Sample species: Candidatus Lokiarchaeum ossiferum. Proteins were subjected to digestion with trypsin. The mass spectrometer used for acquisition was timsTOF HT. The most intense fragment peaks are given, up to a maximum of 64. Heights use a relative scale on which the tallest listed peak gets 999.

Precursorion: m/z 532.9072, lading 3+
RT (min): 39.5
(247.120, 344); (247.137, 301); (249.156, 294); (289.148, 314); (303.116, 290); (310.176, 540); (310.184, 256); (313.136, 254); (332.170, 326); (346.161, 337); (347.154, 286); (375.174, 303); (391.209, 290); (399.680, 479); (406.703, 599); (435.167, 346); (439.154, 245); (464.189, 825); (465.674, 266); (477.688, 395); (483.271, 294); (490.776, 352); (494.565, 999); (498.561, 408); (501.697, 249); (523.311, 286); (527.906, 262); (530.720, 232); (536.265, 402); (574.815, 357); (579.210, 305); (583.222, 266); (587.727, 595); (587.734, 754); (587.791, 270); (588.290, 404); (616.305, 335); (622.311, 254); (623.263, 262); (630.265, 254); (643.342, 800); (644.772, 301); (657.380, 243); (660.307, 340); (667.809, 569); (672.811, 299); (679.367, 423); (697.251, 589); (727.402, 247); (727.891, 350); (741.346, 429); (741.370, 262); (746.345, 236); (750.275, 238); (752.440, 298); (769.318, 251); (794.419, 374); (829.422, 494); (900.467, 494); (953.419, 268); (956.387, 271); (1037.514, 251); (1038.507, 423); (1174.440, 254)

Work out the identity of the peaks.
310.176 -> y2, 346.161 -> int(HHA), 406.703 -> y6-17^2+, 477.688 -> b7^2+, 494.565 -> y11^3+, 587.727 -> b9^2+, 587.791 -> y9^2+, 643.342 -> y5, 667.809 -> y10^2+, 697.251 -> b5, 741.346 -> y11^2+, 750.275 -> b6-18, 829.422 -> y6, 900.467 -> y7, 1037.514 -> y8, 1174.440 -> b9

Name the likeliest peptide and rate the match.
1. DFC[+57.0215]HHAWYGLYK (0.99)